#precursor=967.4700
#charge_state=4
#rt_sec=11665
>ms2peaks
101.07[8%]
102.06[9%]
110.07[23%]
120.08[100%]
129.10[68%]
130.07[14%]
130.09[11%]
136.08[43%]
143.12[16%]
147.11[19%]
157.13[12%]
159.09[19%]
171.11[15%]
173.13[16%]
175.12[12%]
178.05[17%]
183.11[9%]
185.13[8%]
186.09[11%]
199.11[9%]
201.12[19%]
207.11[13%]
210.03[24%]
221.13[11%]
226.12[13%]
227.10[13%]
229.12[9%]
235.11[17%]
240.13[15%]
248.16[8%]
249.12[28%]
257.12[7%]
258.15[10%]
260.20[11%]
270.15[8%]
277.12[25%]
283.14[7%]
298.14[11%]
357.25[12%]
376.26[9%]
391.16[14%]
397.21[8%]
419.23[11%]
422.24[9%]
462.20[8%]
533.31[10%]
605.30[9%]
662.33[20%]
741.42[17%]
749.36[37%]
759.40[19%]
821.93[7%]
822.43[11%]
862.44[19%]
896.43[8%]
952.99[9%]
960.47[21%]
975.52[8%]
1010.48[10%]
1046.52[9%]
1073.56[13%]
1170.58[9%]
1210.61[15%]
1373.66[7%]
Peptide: FENAAAGN(deam)KPEAVEVTFADFDGVLYHISNPNGDKTK
Match confidence: moderate
Runners-up: FENAAAGNKPEAVEVTFADFDGVLYHISNPNGDKTK as its M+1 isotope - very weak
Protein match: Actin-related protein 2/3 complex subunit 2 (ARPC2, O15144) | Taxon: Homo sapiens | Neutral mass: 3865.851 Da
Peak annotations (best match):
120.08 F immonium
129.10 y1-H2O
136.08 Y immonium
249.12 a2
277.12 b2
110.07 H immonium
960.47 y9
147.11 y1
759.40 y7
1210.61 y11
391.16 b3
1073.56 y10
130.09 y1-NH3
822.43 y15^2+ 13C
419.23 VTFA internal
298.14 PEA internal
1010.48 y18^2+
952.99 y17^2+
102.06 E immonium
376.26 y3
248.16 y2
462.20 b4
397.21 PEAV internal
1373.66 y12
257.12 NAA internal
821.93 y15^2+

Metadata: The biological source of the sample is Homo sapiens. Sample details: material: peripheral blood mononuclear cells; treatment: inflammatory stimulation plus dexamethasone; extract: cytoplasmic proteins. Cleavage enzyme: trypsin. The peptide ions were fragmented by HCD.